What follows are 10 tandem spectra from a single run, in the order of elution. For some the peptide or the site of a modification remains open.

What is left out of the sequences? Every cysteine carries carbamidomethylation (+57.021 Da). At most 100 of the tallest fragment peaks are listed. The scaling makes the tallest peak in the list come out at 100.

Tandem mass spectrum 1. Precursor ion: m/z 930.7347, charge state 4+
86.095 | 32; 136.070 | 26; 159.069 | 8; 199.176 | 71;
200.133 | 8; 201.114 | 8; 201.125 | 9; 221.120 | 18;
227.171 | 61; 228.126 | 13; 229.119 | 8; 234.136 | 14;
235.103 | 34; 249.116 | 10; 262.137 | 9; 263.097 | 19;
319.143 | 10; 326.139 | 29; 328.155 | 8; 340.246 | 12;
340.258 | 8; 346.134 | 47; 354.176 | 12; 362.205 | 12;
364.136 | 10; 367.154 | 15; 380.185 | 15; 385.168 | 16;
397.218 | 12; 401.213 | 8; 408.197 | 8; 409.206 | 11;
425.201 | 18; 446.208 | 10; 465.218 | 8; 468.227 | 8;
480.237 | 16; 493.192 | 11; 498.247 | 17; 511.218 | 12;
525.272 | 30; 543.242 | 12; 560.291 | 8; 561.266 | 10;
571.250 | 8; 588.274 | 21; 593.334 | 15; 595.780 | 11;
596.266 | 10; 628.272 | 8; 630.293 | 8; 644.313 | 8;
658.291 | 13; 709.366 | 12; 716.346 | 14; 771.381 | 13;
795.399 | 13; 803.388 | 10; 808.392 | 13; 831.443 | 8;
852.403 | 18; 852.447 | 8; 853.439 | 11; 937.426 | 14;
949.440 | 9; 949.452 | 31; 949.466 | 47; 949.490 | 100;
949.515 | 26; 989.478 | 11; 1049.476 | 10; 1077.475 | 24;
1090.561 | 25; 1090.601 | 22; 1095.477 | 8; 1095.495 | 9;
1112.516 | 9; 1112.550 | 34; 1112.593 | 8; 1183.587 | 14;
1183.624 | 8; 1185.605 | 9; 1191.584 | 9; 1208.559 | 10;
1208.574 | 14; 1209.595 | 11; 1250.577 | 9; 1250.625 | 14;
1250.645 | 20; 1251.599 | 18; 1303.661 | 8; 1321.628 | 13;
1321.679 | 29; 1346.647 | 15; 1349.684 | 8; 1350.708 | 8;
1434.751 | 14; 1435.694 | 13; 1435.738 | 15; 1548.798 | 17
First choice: LILPSMIEHNQGTIINLGSIAGTYAYPGGNVYGASK [90%]
Molecular formula: C167H263N43O51S; Precursor error: +1.8 ppm; Intensity explained: 16%; Precursor neutral mass: 3718.910 Da; Residues the ladder does not order: P4-T13, I14-T23, P27-G28, G29-N30, G33-K36
Explained peaks: 86.095 [imm. L/I]; 340.258 [b3+]; 362.205 [y4+]; 525.272 [y5+]; 709.366 [b13-NH3++]; 795.399 [y8+]; 949.466 [y10+]; 1095.495 [y11-NH3+]; 1112.550 [y11+]; 1183.587 [y12+]; 1185.605 [y24-NH3++]; 1346.647 [y13+]; 1434.751 [b13+]; 1548.798 [b30++]

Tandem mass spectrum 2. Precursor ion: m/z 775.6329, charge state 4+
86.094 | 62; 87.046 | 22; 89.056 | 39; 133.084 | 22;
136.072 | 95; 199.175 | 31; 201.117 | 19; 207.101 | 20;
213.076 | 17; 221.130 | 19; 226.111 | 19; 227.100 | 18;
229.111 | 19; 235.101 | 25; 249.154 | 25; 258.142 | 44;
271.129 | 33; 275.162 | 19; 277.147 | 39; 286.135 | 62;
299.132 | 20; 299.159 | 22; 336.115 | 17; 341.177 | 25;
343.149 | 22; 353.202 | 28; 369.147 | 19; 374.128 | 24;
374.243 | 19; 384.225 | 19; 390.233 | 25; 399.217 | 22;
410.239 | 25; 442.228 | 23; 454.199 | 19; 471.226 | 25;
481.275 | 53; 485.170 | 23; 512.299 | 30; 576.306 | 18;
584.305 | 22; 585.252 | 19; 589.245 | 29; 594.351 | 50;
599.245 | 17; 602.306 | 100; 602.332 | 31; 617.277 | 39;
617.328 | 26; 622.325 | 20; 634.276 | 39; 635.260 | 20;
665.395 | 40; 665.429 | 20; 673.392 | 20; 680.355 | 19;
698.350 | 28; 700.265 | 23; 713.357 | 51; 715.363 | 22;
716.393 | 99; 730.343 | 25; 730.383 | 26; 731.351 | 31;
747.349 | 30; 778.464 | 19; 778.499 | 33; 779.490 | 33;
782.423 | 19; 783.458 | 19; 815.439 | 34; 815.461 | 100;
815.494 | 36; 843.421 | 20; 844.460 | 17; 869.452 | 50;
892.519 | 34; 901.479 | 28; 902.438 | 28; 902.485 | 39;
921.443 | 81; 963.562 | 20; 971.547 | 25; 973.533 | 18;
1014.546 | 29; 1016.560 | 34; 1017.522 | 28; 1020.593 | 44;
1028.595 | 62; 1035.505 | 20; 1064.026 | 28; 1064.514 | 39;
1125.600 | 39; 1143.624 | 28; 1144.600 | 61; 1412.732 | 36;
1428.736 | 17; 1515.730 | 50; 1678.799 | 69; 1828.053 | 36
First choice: GNVEAYILLGDIYYSGNDQLGIEPDKDK [45%]; else GNVEAYIILGDIYYSGNDQLGIEPDKDK [45%]
I/L variants: identical fragment masses.
Precursor neutral mass: 3098.502 Da
Explained peaks for the leading candidate: 86.094 [imm. L/I]; 374.128 [int SGND]; 390.233 [y3+]; 442.228 [y8-H2O++]; 454.199 [b5-NH3+]; 471.226 [b5+]; 584.305 [y5-H2O+]; 602.306 [y5+]; 634.276 [b6+]; 713.357 [y6-H2O+]; 730.343 [b7-NH3+]; 731.351 [y6+]; 747.349 [y20+++]; 843.421 [b8-NH3+]; 901.479 [y8+]; 921.443 [y16++]; 973.533 [b9+]; 1014.546 [y9+]; 1035.505 [y18++]; 1125.600 [y10-NH3+]; 1515.730 [y14+]; 1678.799 [y15+]

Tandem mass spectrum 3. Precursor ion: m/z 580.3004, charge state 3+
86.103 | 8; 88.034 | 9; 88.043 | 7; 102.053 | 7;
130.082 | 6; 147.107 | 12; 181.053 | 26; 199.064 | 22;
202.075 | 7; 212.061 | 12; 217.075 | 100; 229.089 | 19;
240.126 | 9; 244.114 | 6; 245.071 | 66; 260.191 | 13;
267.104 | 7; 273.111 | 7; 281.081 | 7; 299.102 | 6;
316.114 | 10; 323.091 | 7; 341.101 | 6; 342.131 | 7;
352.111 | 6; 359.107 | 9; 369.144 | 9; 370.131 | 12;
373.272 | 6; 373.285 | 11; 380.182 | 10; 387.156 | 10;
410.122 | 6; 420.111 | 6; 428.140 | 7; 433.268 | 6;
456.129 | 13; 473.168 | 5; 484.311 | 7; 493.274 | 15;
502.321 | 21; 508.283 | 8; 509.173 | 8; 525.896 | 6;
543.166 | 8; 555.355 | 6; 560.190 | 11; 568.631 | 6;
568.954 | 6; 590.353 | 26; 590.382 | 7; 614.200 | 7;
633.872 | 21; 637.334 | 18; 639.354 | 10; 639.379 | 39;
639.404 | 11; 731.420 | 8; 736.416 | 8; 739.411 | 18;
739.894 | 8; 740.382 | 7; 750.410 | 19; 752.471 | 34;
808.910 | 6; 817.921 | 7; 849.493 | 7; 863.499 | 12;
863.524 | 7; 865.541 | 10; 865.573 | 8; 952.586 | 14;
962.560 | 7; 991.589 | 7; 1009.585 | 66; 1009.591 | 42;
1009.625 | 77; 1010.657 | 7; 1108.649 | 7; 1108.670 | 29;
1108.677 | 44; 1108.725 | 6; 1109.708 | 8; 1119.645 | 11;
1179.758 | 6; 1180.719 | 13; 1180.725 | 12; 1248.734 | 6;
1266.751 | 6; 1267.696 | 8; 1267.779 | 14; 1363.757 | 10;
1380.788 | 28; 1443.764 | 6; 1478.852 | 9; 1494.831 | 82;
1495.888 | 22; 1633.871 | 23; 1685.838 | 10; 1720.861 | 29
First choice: DENNSAVGSLLHELLK [55%]; else DENNSAVGSLIHELLK [40%]
I/L variants: identical fragment masses.
Precursor neutral mass: 1737.879 Da
Explained peaks for the leading candidate: 373.285 [y3+]; 456.129 [b4-NH3+]; 473.168 [b4+]; 484.311 [y4-H2O+]; 493.274 [int LLHE]; 502.321 [y4+]; 543.166 [b5-NH3+]; 560.190 [b5+]; 590.353 [y11++]; 614.200 [b6-NH3+]; 633.872 [y12++]; 639.379 [y5+]; 739.411 [y14-NH3++]; 752.471 [y6+]; 865.541 [y7+]; 952.586 [y8+]; 991.589 [y9-H2O+]; 1009.591 [y9+]; 1108.670 [y10+]; 1248.734 [y12-H2O+]; 1266.751 [y12+]; 1363.757 [y13-NH3+]; 1380.788 [y13+]; 1494.831 [y14+]

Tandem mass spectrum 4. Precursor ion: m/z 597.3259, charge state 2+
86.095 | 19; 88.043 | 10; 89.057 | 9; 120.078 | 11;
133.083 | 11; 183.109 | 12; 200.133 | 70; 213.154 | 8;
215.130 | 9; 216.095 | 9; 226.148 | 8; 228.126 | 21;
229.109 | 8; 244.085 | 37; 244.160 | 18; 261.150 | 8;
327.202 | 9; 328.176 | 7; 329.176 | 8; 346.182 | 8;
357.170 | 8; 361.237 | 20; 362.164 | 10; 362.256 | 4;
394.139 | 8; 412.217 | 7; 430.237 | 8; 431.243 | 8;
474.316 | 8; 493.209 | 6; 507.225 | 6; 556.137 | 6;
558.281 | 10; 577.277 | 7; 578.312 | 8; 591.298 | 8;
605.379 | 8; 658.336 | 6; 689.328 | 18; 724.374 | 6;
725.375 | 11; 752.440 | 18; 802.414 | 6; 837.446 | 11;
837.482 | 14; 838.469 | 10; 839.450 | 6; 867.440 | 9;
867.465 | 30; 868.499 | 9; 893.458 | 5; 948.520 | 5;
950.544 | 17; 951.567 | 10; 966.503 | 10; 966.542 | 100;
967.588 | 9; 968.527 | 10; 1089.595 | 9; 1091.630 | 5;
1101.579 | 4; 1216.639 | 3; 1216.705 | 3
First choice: NIVDFMLTLK [90%]
Molecular formula: C55H92N12O15S; Precursor error: -12.8 ppm; Intensity explained: 27%; Precursor neutral mass: 1192.637 Da; Residues the ladder does not order: N1-I2, M6-K10
Explained peaks: 86.095 [imm. L/I]; 327.202 [b3+]; 346.182 [int MLT]; 493.209 [int VDFM]; 507.225 [int DFML]; 605.379 [y5+]; 752.440 [y6+]; 867.465 [y7+]; 948.520 [y8-H2O+]; 966.542 [y8+]

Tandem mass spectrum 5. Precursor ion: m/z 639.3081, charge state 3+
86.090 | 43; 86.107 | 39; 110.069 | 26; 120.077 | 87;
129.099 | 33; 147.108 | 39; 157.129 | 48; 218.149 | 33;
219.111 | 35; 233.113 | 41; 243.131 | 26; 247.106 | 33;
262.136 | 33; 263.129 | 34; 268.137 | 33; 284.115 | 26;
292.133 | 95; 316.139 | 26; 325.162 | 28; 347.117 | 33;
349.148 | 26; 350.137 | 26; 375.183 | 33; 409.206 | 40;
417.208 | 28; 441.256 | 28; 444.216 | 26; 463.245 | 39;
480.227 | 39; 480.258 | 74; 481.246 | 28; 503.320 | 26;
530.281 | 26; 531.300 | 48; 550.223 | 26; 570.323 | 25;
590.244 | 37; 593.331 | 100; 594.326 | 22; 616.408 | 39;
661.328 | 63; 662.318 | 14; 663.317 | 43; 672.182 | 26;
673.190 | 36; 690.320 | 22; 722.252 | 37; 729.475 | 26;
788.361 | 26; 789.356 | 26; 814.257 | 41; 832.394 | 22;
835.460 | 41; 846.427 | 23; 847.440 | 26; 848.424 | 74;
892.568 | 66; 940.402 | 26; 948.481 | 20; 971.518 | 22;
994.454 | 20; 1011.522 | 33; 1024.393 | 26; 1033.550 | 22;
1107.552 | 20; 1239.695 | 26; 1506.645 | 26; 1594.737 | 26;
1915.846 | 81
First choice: MCDYDEPLYLISVVAK [90%]
Molecular formula: C86H134N18O27S2; Precursor error: -4.3 ppm; Intensity explained: 10%; Precursor neutral mass: 1914.902 Da; Residues the ladder does not order: M1-E6, P7-L8, S12-V14, A15-K16
Explained peaks: 218.149 [y2+]; 503.320 [y5+]; 616.408 [y6+]; 729.475 [y7+]; 814.257 [b6+]; 892.568 [y8+]; 1024.393 [b8+]

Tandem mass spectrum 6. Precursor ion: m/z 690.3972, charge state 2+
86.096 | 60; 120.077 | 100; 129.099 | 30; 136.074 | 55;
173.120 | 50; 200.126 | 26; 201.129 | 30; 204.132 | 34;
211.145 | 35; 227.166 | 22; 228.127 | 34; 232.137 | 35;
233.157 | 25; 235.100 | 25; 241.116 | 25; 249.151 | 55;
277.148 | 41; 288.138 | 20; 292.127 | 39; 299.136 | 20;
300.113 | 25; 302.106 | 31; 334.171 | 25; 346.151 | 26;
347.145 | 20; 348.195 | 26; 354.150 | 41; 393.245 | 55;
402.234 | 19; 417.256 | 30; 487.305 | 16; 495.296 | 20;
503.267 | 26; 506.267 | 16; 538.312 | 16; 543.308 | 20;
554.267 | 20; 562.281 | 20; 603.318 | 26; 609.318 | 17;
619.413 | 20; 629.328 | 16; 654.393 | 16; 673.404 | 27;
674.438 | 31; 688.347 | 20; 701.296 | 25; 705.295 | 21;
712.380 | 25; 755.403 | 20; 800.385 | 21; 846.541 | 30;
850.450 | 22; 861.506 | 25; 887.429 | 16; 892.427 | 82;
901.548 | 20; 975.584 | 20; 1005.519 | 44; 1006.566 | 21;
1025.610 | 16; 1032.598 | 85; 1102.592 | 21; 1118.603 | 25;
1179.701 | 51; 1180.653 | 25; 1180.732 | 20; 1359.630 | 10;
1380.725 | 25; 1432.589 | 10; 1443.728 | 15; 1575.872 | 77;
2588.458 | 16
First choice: SLFGENLLLFVK [50%]; else SLFGENLILFVK [50%]
I/L variants: identical fragment masses.
Precursor neutral mass: 1378.780 Da
Explained peaks for the leading candidate: 86.096 [imm. L/I]; 348.195 [b3+]; 393.245 [y3+]; 619.413 [y5+]; 846.541 [y7+]; 975.584 [y8+]; 1032.598 [y9+]; 1179.701 [y10+]

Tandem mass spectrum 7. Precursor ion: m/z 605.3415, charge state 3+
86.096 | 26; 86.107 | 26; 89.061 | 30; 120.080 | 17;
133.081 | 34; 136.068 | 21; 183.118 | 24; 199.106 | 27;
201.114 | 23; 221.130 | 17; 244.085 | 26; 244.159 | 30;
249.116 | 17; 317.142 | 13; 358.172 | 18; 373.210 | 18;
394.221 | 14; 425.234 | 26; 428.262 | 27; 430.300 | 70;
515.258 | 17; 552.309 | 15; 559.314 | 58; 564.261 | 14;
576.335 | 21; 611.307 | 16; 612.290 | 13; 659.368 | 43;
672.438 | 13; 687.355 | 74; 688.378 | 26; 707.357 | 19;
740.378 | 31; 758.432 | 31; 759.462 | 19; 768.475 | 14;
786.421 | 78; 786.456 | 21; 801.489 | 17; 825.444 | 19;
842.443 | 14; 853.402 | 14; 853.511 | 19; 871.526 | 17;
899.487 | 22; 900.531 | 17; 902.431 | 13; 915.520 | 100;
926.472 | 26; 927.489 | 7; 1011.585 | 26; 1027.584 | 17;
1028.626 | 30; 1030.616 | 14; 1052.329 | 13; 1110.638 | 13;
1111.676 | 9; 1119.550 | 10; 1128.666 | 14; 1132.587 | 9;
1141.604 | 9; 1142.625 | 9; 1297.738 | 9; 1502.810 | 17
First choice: RIGTMQVLNELEGLLK [90%]
Molecular formula: C79H140N22O24S; Precursor error: -5.8 ppm; Intensity explained: 34%; Precursor neutral mass: 1813.003 Da; Residues the ladder does not order: R1-T4, M5-Q6, N9-E10, L11-E12, G13-K16
Explained peaks: 86.096 [imm. L/I]; 428.262 [b4+]; 430.300 [y4+]; 659.368 [a6+]; 672.438 [y6+]; 687.355 [b6+]; 758.432 [a7+]; 786.421 [b7+]; 825.444 [b15-H2O++]; 915.520 [y8+]; 1011.585 [y9-NH3+]; 1110.638 [y10-NH3+]

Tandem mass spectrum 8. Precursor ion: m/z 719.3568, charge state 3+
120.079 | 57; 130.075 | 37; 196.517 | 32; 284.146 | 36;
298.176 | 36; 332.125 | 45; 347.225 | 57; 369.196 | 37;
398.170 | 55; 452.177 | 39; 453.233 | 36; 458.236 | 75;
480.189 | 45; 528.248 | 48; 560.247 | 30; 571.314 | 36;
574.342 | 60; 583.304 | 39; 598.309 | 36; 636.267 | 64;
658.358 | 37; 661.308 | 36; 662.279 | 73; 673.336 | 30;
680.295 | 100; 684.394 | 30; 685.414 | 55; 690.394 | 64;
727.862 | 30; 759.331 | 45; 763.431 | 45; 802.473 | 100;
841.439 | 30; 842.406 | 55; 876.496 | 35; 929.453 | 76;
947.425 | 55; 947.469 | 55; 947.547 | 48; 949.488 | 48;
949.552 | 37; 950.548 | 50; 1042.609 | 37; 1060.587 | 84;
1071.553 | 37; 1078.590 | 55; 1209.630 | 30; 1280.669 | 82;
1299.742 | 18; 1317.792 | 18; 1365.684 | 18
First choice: TM(+15.99)SSGVTPVAMEFLDNLSIK [90%]
Molecular formula: C93H154N22O32S2; Precursor error: -2.6 ppm; Intensity explained: 33%; Precursor neutral mass: 2155.049 Da; Residues the ladder does not order: T1-T7, P8-V9, L14-K20
Explained peaks: 120.079 [imm. F]; 662.279 [b7-H2O+]; 680.295 [b7+]; 759.331 [b8-H2O+]; 802.473 [y7+]; 929.453 [b10-H2O+]; 947.469 [b10+]; 949.552 [y8+]; 1060.587 [y9-H2O+]; 1078.590 [y9+]; 1209.630 [y10+]; 1280.669 [y11+]

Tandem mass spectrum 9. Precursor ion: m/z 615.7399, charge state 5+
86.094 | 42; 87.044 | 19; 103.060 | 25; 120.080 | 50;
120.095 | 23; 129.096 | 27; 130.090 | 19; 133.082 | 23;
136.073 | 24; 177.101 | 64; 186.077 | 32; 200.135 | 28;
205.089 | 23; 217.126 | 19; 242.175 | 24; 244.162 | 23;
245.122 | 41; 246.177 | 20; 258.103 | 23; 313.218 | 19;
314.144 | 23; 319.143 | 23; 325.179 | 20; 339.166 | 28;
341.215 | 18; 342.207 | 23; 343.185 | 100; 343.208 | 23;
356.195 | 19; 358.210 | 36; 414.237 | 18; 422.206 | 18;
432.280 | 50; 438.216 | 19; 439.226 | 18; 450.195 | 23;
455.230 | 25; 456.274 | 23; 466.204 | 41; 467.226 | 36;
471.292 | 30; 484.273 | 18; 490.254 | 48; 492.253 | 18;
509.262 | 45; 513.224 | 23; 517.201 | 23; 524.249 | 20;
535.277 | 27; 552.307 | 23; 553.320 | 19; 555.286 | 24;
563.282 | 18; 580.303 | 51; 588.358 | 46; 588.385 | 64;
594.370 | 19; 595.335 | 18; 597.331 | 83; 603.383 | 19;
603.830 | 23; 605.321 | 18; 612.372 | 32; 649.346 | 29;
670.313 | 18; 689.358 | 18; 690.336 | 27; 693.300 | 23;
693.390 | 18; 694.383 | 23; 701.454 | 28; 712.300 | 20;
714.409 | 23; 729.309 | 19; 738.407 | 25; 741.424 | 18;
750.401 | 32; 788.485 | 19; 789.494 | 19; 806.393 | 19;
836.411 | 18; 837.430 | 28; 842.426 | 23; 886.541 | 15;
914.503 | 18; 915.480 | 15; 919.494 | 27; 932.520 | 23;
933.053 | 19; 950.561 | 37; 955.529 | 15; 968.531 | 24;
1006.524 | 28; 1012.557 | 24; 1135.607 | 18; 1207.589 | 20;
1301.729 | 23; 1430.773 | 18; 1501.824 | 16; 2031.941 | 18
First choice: ANALNLIGFNFPFIIKPSNAGSSLGVSVVK [90%]
Molecular formula: C143H228N36O39; Precursor error: -10.8 ppm; Intensity explained: 20%; Precursor neutral mass: 3073.663 Da; Residues the ladder does not order: A1-L6, I7-F9, N10-F11, P12-K16, P17-S22, L24-V26, S27-V28, V29-K30
Explained peaks: 86.094 [imm. L/I]; 120.080 [imm. F]; 246.177 [y2+]; 432.280 [y4+]; 467.226 [b5-NH3+]; 580.303 [b6-NH3+]; 597.331 [b6+]; 693.390 [b7-NH3+]; 701.454 [y7+]; 750.401 [b8-NH3+]; 788.485 [y8+]; 789.494 [y8+ isotope]; 914.503 [b9+]; 950.561 [y19++]; 1135.607 [b22-NH3++]; 1301.729 [y14+]

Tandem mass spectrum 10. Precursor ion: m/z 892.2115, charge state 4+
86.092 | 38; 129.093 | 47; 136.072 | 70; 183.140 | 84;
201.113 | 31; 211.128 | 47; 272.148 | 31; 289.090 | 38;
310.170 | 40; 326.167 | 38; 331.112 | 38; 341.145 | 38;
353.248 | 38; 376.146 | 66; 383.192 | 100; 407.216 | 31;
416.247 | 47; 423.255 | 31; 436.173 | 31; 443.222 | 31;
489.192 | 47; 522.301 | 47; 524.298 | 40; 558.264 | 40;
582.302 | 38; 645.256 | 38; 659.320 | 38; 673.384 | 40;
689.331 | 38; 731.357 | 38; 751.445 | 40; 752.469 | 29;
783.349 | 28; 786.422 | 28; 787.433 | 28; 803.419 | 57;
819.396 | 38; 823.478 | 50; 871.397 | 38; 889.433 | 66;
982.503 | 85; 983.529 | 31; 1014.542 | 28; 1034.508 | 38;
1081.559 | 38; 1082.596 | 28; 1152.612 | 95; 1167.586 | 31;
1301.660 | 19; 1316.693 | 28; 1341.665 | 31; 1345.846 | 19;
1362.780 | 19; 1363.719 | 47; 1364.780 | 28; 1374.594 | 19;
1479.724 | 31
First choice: AEIM(+15.99)DLLSPIGGVYQAGTLSGNPLAVCAGLSALYK [60%]
Precursor neutral mass: 3564.817 Da
Explained peaks: 310.170 [y2+]; 423.255 [y3+]; 689.331 [b6+]; 751.445 [y7+]; 889.433 [b8+]; 982.503 [y9+]; 1081.559 [y10+]; 1152.612 [y11+]

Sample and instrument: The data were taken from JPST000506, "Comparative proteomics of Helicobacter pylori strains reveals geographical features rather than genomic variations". Digest: trypsin.